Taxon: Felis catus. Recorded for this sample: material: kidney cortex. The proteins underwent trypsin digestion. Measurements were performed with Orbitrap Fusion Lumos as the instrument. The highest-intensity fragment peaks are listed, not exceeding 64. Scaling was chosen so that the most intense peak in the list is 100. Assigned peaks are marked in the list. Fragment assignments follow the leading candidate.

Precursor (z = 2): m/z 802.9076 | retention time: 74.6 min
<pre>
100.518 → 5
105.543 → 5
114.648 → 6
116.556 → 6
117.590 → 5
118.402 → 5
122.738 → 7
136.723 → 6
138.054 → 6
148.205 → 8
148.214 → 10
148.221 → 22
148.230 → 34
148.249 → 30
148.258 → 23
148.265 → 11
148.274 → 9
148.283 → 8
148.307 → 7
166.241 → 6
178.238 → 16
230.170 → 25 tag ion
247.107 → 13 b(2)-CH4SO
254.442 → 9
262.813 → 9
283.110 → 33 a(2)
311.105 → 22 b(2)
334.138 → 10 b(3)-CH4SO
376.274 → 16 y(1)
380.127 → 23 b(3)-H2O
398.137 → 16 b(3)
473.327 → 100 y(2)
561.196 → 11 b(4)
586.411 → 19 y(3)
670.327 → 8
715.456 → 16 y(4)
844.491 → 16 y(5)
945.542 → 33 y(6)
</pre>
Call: M[Oxidation]YSYVTEELPK[TMT6plex]
How sure: confident
Could also be: none
Modifications: oxidation on M1 and a TMT 6/10/11-plex tag on K11
Elemental formula: C70[13C]4H114N13[15N]O23S
Mass error: -0.0 ppm
Bonds covered: 9 of 10
Source protein: S-formylglutathione hydrolase (ESD, A0ABI7ZFB1)
Precursor neutral mass: 1603.801 Da
Stretches of unproven order: M1-Y2